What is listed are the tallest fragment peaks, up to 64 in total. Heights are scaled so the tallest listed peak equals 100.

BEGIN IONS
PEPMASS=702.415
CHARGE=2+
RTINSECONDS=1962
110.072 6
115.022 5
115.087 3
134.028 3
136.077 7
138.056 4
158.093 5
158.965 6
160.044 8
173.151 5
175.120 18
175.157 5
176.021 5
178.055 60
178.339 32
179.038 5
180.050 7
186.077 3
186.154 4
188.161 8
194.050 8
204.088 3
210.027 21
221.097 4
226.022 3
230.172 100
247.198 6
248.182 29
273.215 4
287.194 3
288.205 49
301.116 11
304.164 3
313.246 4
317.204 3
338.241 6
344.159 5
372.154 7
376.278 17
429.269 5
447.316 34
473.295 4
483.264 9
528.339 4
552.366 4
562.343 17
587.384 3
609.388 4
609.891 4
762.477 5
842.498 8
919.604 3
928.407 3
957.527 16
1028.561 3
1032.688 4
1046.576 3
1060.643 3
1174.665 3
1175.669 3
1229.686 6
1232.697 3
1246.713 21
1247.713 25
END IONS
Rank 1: GENALK[+229.1629]DAK[+229.1629] - near certain
Calculated monoisotopic mass: 1402.8186 Da
Intensity explained: 34%
Cleavages seen: 7 of 8
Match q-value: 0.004
Protein match: Keratin, type II cytoskeletal 1 (KRT1, P04264)
Protein positions: 433-441
Neutral mass: 1402.815 Da
Labelled peaks:
- cleaved tag, 230.172
- b3, 301.116
- a4, 344.159
- b4, 372.154
- y1, 376.278
- y2, 447.316
- y6^2, 552.366
- y3, 562.343
- y7^2, 609.388
- y7^2 iso1, 609.891
- b6, 842.498
- y4, 919.604
- b7, 957.527
- b8, 1028.561
- y5, 1032.688

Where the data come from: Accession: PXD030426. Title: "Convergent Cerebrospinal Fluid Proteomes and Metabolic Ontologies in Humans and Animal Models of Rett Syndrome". The study covers Homo sapiens and Rattus norvegicus. Digested with trypsin. The spectra come from Orbitrap Fusion Lumos, and fragmentation was by HCD.